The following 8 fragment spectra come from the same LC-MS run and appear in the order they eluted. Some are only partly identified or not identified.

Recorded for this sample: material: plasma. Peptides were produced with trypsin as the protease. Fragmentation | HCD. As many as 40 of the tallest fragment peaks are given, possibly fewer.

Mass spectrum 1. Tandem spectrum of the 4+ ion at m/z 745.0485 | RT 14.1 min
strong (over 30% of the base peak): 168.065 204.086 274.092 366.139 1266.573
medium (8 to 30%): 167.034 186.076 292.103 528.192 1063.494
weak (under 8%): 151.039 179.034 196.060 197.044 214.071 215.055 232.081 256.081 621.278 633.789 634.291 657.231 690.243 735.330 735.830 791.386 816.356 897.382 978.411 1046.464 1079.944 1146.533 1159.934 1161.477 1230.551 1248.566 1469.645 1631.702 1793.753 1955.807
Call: N(HexNAc4Hex5NeuAc1)GTAVC(cam)ATNR
Confidence: fairly high, 90%
Identified fragments:
204.09 HexNAc oxonium
366.14 HexHexNAc oxonium
168.07 HexNAc-2H2O oxonium
274.09 NeuAc-H2O oxonium
1266.57 Y1
186.08 HexNAc-H2O oxonium
292.10 NeuAc oxonium
528.19 Hex2HexNAc oxonium
1063.49 Y0
1955.81 Y5
1793.75 Y4
897.38 Y4²⁺
657.23 HexHexNAcNeuAc oxonium
978.41 Y5²⁺
816.36 Y3²⁺
1469.65 Y2
621.28 y5
1631.70 Y3
634.29 Y1²⁺+i
633.79 Y1²⁺
735.83 Y2²⁺+i
735.33 Y2²⁺
791.39 y7

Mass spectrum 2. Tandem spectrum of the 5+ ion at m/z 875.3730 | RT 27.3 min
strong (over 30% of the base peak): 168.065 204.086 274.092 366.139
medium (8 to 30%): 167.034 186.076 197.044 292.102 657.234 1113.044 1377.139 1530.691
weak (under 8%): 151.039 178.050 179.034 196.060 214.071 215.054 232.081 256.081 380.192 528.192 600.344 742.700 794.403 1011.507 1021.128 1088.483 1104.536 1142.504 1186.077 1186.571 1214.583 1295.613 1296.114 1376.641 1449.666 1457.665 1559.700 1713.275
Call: unassigned

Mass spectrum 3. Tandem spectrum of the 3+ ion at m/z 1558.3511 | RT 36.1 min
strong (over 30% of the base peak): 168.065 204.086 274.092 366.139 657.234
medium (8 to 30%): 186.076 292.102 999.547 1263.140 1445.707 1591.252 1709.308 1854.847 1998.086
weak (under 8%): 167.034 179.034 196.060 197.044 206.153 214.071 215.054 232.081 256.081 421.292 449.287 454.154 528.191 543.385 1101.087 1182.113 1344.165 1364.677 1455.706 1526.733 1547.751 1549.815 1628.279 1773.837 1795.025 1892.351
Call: unknown

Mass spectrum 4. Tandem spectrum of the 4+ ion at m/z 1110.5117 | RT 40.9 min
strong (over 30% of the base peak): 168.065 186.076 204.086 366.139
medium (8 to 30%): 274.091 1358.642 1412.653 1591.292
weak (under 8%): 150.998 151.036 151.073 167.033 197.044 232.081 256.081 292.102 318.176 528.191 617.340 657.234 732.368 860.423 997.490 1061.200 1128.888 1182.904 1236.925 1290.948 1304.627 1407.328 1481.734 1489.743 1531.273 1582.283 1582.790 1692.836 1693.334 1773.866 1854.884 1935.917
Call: EEQYNSTYRVVSVLTVLHQDWLNGK plus an N-glycan near 1461 Da; its composition is open
Confidence: fairly high, 90%
Identified fragments:
204.09 HexNAc oxonium
168.07 HexNAc-2H2O oxonium
366.14 HexHexNAc oxonium
186.08 HexNAc-H2O oxonium
1591.29 Y1²⁺
1854.88 Y4²⁺
1693.33 Y2²⁺+i
1773.87 Y3²⁺
1236.93 Y4³⁺
1290.95 Y5³⁺
617.34 y5
1061.20 Y1³⁺
1182.90 Y3³⁺
318.18 y3
528.19 Hex2HexNAc oxonium
1692.84 Y2²⁺
997.49 y8
1935.92 Y5²⁺
1489.74 Y0²⁺
1128.89 Y2³⁺
732.37 y6
860.42 y7

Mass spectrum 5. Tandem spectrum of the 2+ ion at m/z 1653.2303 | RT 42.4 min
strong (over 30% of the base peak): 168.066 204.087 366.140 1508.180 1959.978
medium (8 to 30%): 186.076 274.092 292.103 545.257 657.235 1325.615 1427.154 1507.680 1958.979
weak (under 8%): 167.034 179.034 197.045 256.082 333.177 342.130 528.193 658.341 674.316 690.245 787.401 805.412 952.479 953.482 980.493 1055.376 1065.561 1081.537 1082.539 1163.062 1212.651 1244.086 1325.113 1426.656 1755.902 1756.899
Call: YLGN(HexNAc3Hex4NeuAc1)ATAIFFLPDEGK with an M+1 precursor
Confidence: fairly high, 90%
Identified fragments:
204.09 HexNAc oxonium
366.14 HexHexNAc oxonium
168.07 HexNAc-2H2O oxonium
1959.98 Y1+i
274.09 NeuAc-H2O oxonium
657.24 HexHexNAcNeuAc oxonium
186.08 HexNAc-H2O oxonium
545.26 y5
1958.98 Y1
292.10 NeuAc oxonium
1756.90 Y0+i
528.19 Hex2HexNAc oxonium
953.48 y8+i
952.48 y8
658.34 y6
805.41 y7
1755.90 Y0
1082.54 b10-NH3+i
674.32 b7-NH3
787.40 b8-NH3
333.18 y3
1065.56 y9
1081.54 b10-NH3
342.13 internal-PDE

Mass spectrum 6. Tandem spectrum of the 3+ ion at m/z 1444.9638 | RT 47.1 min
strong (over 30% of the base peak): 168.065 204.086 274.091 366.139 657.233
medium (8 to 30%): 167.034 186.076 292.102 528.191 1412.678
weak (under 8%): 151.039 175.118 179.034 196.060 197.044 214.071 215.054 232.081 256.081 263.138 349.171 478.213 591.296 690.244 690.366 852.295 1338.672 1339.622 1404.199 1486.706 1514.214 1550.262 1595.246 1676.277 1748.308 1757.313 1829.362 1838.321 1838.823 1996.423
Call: VYLQGLIDC(cam)YLFGNSSTVLEDSK with an N-glycan of about 1712 Da, composition not settled
Confidence: fairly high, 90%
Identified fragments:
204.09 HexNAc oxonium
366.14 HexHexNAc oxonium
168.07 HexNAc-2H2O oxonium
186.08 HexNAc-H2O oxonium
1412.68 Y1²⁺
528.19 Hex2HexNAc oxonium
1676.28 Y4²⁺
591.30 y5
478.21 y4
1595.25 Y3²⁺
349.17 y3
690.37 y6
1514.21 Y2²⁺
1338.67 b11
263.14 b2

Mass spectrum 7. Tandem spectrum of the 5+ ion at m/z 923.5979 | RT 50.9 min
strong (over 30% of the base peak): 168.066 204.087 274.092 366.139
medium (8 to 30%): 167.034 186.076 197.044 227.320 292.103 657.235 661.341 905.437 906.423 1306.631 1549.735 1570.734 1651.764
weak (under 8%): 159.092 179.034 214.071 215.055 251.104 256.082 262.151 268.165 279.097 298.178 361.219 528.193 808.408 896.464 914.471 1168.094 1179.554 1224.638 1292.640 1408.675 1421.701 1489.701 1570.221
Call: MLN(HexNAc4Hex5NeuAc2)TSSLLEQLNEQFNWVSR
Confidence: fairly high, 90%
Identified fragments:
204.09 HexNAc oxonium
366.14 HexHexNAc oxonium
274.09 NeuAc-H2O oxonium
168.07 HexNAc-2H2O oxonium
186.08 HexNAc-H2O oxonium
1306.63 Y1²⁺
292.10 NeuAc oxonium
657.24 HexHexNAcNeuAc oxonium
1570.73 Y4²⁺+i
661.34 y5
1549.74 y12
1179.55 y9
262.15 y2
528.19 Hex2HexNAc oxonium
808.41 y6
1292.64 y10
159.09 imm(W)
1570.22 Y4²⁺
361.22 y3

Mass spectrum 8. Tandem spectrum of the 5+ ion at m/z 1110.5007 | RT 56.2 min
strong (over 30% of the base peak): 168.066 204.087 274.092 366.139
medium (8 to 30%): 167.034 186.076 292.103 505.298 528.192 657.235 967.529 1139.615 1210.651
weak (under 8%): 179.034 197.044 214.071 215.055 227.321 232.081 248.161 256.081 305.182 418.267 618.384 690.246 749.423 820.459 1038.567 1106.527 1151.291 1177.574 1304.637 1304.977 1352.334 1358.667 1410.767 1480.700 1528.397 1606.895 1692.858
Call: QLAHQSNSTNIFFSPVSIATAFAMLSLGTK carrying about 2367 Da of N-glycan of unsettled composition
Confidence: fairly high, 90%
Identified fragments:
204.09 HexNAc oxonium
366.14 HexHexNAc oxonium
274.09 NeuAc-H2O oxonium
168.07 HexNAc-2H2O oxonium
186.08 HexNAc-H2O oxonium
292.10 NeuAc oxonium
657.24 HexHexNAcNeuAc oxonium
967.53 y9
505.30 y5
1139.62 y11
1210.65 y12
528.19 Hex2HexNAc oxonium
820.46 y8
1692.86 Y1²⁺
749.42 y7
1304.98 Y4³⁺+i
1038.57 y10
418.27 y4
305.18 y3
1606.90 y16
618.38 y6
1358.67 Y5³⁺
248.16 y2
1410.77 y14
1304.64 Y4³⁺